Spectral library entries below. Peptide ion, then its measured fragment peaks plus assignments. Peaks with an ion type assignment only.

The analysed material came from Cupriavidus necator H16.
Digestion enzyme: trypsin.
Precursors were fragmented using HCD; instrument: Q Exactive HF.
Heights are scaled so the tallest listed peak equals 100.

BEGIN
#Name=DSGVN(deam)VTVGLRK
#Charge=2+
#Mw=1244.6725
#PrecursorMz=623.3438
Ion m/z|Relative|Ion
86.097|28|imm L/I
129.102|24|y1-H2O
130.086|4|y1-NH3
147.113|9|y1
157.097|4|internal-GV
173.128|5|internal-VT-CO
175.072|12|a2
185.056|12|b2-H2O
201.124|4|internal-VT
203.066|15|b2
242.077|52|b3-H2O
260.088|44|b3
272.124|11|internal-GVN(deam)
303.214|6|y2
331.161|33|a4
341.146|5|b4-H2O
359.156|22|b4
444.268|8|y8 2+
456.173|9|b5-H2O
473.320|33|y4
474.183|20|b5
493.805|8|y9 2+
522.314|21|y10 2+
555.239|4|b6-H2O
565.831|18|y11 2+
572.388|25|y5
573.250|6|b6
614.339|7|precursor-H2O 2+
614.836|11|precursor-NH3 2+
656.290|4|b7-H2O
673.436|80|y6
772.503|38|y7
869.523|6|y8-H2O
887.531|100|y8
986.602|5|y9
1043.620|10|y10
END
Estimated probability: 99%

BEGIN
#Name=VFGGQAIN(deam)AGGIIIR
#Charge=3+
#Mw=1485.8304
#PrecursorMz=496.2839
Ion m/z|Relative|Ion
120.081|43|imm F
143.118|8|internal-GI-CO
157.134|8|internal-AI-CO
159.076|22|internal-N(deam)A-CO
171.113|4|internal-GI
175.119|20|y1
185.128|5|internal-AI
186.087|4|internal-GQ
187.071|11|internal-N(deam)A
201.123|4|internal-IN(deam)-CO
219.149|24|a2
228.134|4|internal-GGI
229.118|5|internal-IN(deam)
243.109|13|internal-GGQ
247.144|10|b2
257.124|3|internal-GQA
271.176|5|y2-NH3
288.203|12|y2
314.145|17|internal-GGQA
390.178|10|internal-FGGQ
401.287|39|y3
472.217|3|b5-NH3
489.245|11|b5
514.370|9|y4
532.288|10|a6
543.255|10|b6-NH3
560.282|30|b6
571.392|18|y5
628.414|83|y6
645.369|8|a7
673.363|4|b7
699.452|26|y7
788.390|4|b8
797.455|6|y8-NH3
814.478|100|y8
927.560|8|y9
998.600|3|y10
END
Estimated probability: 99%

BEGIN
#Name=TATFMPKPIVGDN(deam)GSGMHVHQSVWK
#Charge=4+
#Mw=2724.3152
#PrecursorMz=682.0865
Ion m/z|Relative|Ion
211.144|22|internal-PI
221.129|48|internal-TF-CO
226.155|90|internal-PK
249.124|45|internal-TF
256.129|22|b3-H2O
274.140|24|b3
320.160|37|internal-ATF
333.192|42|y2
357.195|15|internal-MPK
403.198|20|b4-H2O
436.292|19|internal-PKPI
482.260|13|internal-PIVGD
510.774|10|y8 2+
519.292|12|y4
534.238|14|b5-H2O
535.361|15|internal-PKPIV
597.288|12|internal-PIVGDN(deam)
647.353|12|y5
650.316|27|y18 3+
676.830|37|y12 2+
693.013|12|y19 3+
693.348|25|y19 3+ M+1
725.367|20|y20 3+
725.699|35|y20 3+ M+1
734.344|53|y13 2+
769.045|22|y21 3+
784.411|33|y6
791.857|18|y14 2+
811.363|11|y15-H2O 2+
818.068|11|y22 3+
820.368|75|y15 2+
851.751|32|y23 3+
869.901|45|y16 2+
883.481|14|y7
965.964|15|y18-H2O 2+
974.971|100|y18 2+
987.538|14|b9
1020.544|15|y8
1087.541|21|y20 2+
1352.655|11|y12
END
Estimated probability: 99%

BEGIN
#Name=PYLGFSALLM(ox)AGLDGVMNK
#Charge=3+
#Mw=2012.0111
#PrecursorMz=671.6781
Ion m/z|Relative|Ion
147.113|16|y1
191.085|13|internal-M(ox)A-CO
201.124|23|internal-LD-CO
219.080|62|internal-M(ox)A
229.118|31|internal-LD
233.129|48|a2
244.129|12|y2-NH3
261.124|55|b2
261.156|42|y2
272.124|10|internal-DGV
286.139|7|internal-GLD
374.208|27|b3
392.196|51|y3
431.229|15|b4
494.251|11|y10-CH4SO 2+
526.249|12|y10 2+
548.287|52|y5
550.303|15|a5
578.297|22|b5
647.322|10|b6-H2O
663.314|52|y6
665.328|16|b6
708.372|14|a7
736.366|81|b7
776.397|24|y7
821.457|19|a8
831.440|17|b8-H2O
833.419|98|y8
849.452|100|b8
904.456|95|y9
934.540|7|a9
944.526|8|b9-H2O
962.536|36|b9
987.493|24|y10-CH4SO
1051.491|47|y10
1100.580|9|y11-CH4SO
1164.581|12|y11
END
Estimated probability: 99%

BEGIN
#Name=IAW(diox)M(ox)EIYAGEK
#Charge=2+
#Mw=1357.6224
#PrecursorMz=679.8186
Ion m/z|Relative|Ion
129.102|19|y1-H2O
130.087|13|y1-NH3
136.076|24|imm Y
147.113|37|y1
157.134|93|a2
185.129|72|b2
276.155|9|y2
277.085|9|internal-M(ox)E
290.114|20|internal-AW(diox)
333.177|53|y3
366.112|8|internal-W(diox)M(ox)
375.202|10|a3
403.198|36|b3
404.215|59|y4
437.149|8|internal-AW(diox)M(ox)
495.153|9|internal-W(diox)M(ox)E
566.191|10|internal-AW(diox)M(ox)E
567.278|100|y5
587.761|10|y9 2+
588.258|10|y9 2+ M+1
591.279|9|y10-CH4SO 2+
608.238|8|internal-W(diox)M(ox)EI
623.276|9|y10 2+
647.819|14|precursor-CH4SO 2+
791.391|11|y7-H2O
809.404|73|y7
892.440|40|y8-CH4SO
956.439|63|y8
1110.511|31|y9-CH4SO
1157.484|14|y9-NH3
1174.510|38|y9
1181.545|38|y10-CH4SO
1245.547|56|y10
END
Estimated probability: 90%